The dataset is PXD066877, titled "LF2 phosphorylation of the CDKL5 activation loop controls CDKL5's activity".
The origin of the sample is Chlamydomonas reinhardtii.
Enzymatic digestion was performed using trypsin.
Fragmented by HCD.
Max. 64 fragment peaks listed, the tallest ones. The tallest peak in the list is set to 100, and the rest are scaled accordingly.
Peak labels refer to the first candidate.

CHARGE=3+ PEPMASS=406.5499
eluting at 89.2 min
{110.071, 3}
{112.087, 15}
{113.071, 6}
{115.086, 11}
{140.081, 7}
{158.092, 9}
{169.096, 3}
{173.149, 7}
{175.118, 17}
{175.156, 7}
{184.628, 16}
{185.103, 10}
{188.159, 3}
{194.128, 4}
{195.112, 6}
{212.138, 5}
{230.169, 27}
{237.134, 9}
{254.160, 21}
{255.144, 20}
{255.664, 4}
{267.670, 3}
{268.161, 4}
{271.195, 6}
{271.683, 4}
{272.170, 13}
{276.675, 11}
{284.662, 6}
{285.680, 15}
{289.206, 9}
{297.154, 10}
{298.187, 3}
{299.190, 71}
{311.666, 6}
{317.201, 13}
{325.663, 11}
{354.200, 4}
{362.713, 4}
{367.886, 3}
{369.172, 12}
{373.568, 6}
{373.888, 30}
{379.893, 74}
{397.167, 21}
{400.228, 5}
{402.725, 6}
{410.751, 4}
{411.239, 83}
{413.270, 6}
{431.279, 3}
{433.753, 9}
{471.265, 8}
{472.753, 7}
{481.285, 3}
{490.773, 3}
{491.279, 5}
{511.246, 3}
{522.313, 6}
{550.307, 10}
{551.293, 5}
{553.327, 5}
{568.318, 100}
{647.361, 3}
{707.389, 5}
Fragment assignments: {"112.087": "imm R-NH3", "158.092": "y1-NH3+", "169.096": "internal PA", "175.118": "y1+", "230.169": "cleaved tag", "254.160": "y2-H2O+", "255.144": "y2-NH3+", "272.170": "y2+", "276.675": "b3-H3PO4++", "284.662": "y5++", "297.154": "internal PAQ", "325.663": "b3++", "354.200": "y6-NH3++", "362.713": "y6++", "369.172": "a1+", "373.888": "precursor-H3PO4+++", "397.167": "b1+", "400.228": "y3+", "402.725": "y7-NH3++", "411.239": "y7++", "471.265": "y4+", "550.307": "internal PRPAQ", "551.293": "y5-NH3+", "568.318": "y5+", "647.361": "internal PRPAQP", "707.389": "y6-NH3+"}
Proposed peptide: (+229.16)-S(+79.97)PRPAQPR
Probability: 99%
Close rivals: none in contention
Mods: a TMT 6/10/11-plex tag on the N-terminus and phosphorylation on S1 | Chemical formula: C46[13C]4H86N16[15N]O16P | Monoisotopic mass: 1216.6281 Da | Mass error: -0.2 ppm | Share of listed intensity explained: 55% | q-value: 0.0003 | Stretches of unproven order: none